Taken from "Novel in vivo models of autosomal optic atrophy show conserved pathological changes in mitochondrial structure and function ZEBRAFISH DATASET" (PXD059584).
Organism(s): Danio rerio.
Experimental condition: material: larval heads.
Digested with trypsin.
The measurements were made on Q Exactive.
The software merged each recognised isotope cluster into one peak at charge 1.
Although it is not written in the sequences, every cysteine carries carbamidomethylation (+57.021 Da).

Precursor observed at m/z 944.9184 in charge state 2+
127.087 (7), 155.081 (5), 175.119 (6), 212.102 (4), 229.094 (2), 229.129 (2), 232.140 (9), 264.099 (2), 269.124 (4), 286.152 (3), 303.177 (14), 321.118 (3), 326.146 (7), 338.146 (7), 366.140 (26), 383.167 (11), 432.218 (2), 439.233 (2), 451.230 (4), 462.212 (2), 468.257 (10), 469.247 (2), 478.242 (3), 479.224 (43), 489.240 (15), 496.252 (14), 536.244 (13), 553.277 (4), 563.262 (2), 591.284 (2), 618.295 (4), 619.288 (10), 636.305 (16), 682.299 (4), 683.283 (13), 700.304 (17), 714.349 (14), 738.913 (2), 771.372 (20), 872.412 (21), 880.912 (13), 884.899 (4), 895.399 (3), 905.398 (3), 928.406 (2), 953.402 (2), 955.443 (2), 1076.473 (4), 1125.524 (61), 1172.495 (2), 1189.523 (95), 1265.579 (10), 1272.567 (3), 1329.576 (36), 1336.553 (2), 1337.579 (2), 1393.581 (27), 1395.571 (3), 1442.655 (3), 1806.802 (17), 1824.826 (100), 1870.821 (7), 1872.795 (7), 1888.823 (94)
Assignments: y1 = 175.119, y2 = 232.140, y3 = 303.177, y4 = 432.218, y5 = 489.240, y7 = 714.349, y8 = 771.372, y9 = 872.412, y12 = 1189.523, y13 = 1336.553, y14 = 1393.581, b2 = 155.081, b3 = 212.102, b4 = 269.124, b5 = 383.167, b6 = 496.252, b7 = 553.277, b8 = 700.304, y3-NH3 = 286.152, y12-NH3 = 1172.495, y13-CH4SO = 1272.567, y14-CH4SO = 1329.576, b5-NH3 = 366.140, b6-H2O = 478.242, b6-NH3 = 479.224, b7-NH3 = 536.244, b8-CH4SO = 636.305, b8-H2O = 682.299, b8-NH3 = 683.283, a2 = 127.087, a6 = 468.257, precursor = 1888.823, GGN internal = 229.094, PGGN internal = 326.146
Match: GPGGNIGM[Oxidation]PGM[Dioxidation]TGPQGEAGR
Probability correct: 0.90
Molecular formula: C74H121N25O29S2
Error: +1.0 ppm
Protein: Collagen alpha-2(I) chain isoform X1 (col1a2, Q6IQX2)
Organism: Danio rerio
Order taken from the database: G1-P2, P9-M11, P14-Q15